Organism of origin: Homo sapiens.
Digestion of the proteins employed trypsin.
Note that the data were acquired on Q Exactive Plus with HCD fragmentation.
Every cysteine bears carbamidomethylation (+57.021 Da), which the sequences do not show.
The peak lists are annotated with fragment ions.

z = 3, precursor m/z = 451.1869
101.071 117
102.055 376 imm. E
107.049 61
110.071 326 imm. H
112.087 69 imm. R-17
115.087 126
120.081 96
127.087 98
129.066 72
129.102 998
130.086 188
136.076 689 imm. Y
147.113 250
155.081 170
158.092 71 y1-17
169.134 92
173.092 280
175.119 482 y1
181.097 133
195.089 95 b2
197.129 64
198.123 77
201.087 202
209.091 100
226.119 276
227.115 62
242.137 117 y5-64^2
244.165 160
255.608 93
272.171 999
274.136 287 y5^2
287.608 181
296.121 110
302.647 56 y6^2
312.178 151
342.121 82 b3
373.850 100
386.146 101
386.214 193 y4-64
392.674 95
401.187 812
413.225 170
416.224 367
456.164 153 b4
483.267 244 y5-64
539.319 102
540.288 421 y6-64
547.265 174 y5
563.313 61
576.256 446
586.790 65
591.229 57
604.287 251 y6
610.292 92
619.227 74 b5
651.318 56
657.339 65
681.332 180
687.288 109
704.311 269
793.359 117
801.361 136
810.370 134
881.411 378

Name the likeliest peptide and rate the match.
GHM[Oxidation]NYEGPGM[Oxidation]AR - very high, 99%
Looks chimeric with: VPQCPSGR, charge 2, m/z 450.72; its peaks: b2 197.129, y4 416.224, y5 576.256, y6 704.311, y7 801.361